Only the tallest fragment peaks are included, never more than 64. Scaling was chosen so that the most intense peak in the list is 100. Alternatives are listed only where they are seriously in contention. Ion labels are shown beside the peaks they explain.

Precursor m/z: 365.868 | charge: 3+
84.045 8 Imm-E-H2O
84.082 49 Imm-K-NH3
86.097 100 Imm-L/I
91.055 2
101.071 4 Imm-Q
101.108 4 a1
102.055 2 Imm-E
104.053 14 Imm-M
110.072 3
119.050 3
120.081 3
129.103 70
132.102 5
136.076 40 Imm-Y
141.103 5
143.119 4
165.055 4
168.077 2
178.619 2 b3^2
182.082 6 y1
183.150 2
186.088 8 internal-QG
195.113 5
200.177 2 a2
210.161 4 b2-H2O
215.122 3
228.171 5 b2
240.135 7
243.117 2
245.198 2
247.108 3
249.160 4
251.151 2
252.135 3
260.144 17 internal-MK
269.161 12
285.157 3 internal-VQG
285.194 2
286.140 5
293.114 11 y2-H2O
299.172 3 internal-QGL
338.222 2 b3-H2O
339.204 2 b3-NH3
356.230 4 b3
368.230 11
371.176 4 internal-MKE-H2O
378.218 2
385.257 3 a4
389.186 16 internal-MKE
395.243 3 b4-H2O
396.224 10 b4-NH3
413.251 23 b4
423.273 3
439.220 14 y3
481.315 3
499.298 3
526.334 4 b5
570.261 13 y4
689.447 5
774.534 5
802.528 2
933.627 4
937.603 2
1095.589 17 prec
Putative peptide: KVQGLMKEY
Match probability: 0.99
Modified residues: none | Theoretical neutral mass: 1094.5794 Da | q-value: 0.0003 | Protein's organism: Homo sapiens | Measured neutral mass: 1094.582 Da | Stretches of unproven order: K1-V2, K7-E8

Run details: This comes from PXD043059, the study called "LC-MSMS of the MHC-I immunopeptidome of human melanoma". organism=Homo sapiens. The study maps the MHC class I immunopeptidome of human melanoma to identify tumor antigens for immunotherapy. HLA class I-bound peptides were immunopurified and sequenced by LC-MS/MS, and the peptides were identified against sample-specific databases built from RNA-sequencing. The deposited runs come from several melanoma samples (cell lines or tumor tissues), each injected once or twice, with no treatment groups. Recorded for this sample: extract: MHC class I immunoprecipitated peptides. Peptides analyzed as is, no protease digest. What were the spectra measured on? orbitrap.